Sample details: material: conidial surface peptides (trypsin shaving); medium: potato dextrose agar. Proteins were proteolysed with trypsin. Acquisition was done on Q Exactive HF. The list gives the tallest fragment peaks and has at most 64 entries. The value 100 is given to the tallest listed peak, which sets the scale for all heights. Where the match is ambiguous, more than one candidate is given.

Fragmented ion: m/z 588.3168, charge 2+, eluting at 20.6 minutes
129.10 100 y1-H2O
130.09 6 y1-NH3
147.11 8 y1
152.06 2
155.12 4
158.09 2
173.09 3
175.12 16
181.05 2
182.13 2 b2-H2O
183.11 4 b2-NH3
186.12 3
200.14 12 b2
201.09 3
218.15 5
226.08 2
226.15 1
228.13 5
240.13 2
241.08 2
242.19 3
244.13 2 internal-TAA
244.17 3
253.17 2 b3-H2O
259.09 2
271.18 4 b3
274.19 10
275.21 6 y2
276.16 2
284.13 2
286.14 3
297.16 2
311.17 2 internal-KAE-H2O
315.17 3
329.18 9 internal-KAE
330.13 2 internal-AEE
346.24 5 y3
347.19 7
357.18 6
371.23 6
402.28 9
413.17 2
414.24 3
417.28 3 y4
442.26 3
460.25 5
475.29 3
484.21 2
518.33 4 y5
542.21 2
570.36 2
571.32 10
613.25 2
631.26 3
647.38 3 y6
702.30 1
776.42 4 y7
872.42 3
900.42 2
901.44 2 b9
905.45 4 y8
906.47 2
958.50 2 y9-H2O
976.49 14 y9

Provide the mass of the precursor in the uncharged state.
M = (m/z − 1.00728) × 2 = 1174.619 Da.

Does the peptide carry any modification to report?
No.

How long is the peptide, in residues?
It contains 11 residues.

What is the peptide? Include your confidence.
AKAEEETAAKK, probability 0.99